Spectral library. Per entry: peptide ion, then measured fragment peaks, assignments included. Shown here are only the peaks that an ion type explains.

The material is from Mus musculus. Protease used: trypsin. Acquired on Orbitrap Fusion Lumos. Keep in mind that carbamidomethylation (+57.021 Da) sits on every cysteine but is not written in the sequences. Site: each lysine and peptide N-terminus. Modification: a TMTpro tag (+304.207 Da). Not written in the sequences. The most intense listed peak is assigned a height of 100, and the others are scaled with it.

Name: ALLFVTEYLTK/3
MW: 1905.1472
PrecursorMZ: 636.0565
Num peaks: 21
120.08 49 F immonium
136.08 28 Y immonium
183.11 9 internal VT-H2O
201.12 5 internal VT
213.09 4 internal TE-H2O
231.10 9 internal TE
305.21 19 intact tag
376.25 18 b1+
451.32 100 y1+
489.33 44 b2+
552.37 63 y2+
602.42 92 b3+
665.45 21 y3+
721.49 7 a4+
749.49 98 b4+
828.51 10 y4+
848.55 25 b5+
931.59 31 b6-H2O+
949.60 13 b6+
1060.63 5 b7-H2O+
1078.64 8 b7+
Conf.: 0.99